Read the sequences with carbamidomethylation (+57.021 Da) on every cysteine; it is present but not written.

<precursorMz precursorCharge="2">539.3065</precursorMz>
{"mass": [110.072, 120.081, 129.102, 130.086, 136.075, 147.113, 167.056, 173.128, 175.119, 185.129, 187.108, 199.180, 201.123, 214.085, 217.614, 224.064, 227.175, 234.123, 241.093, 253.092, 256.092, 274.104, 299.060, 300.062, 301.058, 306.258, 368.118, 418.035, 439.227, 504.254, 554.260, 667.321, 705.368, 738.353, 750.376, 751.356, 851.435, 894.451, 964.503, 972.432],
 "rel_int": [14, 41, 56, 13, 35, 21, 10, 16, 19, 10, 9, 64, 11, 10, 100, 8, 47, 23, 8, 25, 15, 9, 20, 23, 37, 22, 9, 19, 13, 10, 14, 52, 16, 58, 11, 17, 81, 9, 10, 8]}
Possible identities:
#1 LLLAYNSGAR (99%)
PTMs: none
Precursor mass error: +0.6 ppm
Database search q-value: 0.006
Species: Mus musculus
Residues whose order the peaks leave open: N6-A9
Fragment matches:
851.44 y8
199.18 a2
738.35 y7
667.32 y6
227.18 b2
136.08 imm Y
175.12 y1
504.25 y5

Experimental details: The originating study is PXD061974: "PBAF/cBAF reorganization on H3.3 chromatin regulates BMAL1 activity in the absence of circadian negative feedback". The sample is from Mus musculus. Digestion: trypsin. Run on Q Exactive HF.